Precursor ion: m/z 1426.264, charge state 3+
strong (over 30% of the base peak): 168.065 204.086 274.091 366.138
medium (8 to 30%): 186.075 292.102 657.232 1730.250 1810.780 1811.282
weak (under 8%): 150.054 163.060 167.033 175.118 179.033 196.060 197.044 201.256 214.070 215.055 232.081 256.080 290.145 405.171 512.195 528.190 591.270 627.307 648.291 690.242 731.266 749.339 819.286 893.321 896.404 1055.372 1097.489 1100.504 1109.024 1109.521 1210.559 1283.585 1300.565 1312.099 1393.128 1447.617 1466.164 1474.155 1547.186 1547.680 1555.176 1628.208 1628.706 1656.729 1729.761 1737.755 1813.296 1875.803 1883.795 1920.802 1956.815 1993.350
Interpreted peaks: y1 = 175.118 | y2 = 290.145 | y3 = 405.171 | y5 = 591.270 | y6 = 648.291 | y7 = 749.339 | y8 = 896.404 | y10 = 1097.489 | b8-H2O = 627.307 | HexNAc-2H2O = 168.065 | HexNAc-H2O = 186.075 | HexNAc = 204.086 | NeuAc-H2O = 274.091 | NeuAc = 292.102 | HexHexNAc = 366.138 | HexHexNAcFuc = 512.195 | Hex2HexNAc = 528.190 | HexHexNAcNeuAc = 657.232 | Y0++ = 1109.024 | Y1++ = 1210.559 | Y1+Fuc++ = 1283.585 | Y2++ = 1312.099 | Y3++ = 1393.128 | Y4++ = 1474.155 | Y5++ = 1555.176 | Y0++ iso1 = 1109.521
Interpretation: SLGSGGSVSQLFSN[Glycan:HexNAc4Hex5Fuc1NeuAc1]FTGSVDDR
Probability: 90%
Modifications: an N-glycan of composition HexNAc4Hex5Fuc1NeuAc1 on N14
Formula: C172H274N32O93
Matched intensity: 77%
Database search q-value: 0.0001
Observed mass: 4275.770 Da
Order taken from the database: S1-F12, S13-N14, S18-V19

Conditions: Digestion: trypsin. For these spectra the fragmentation method was HCD.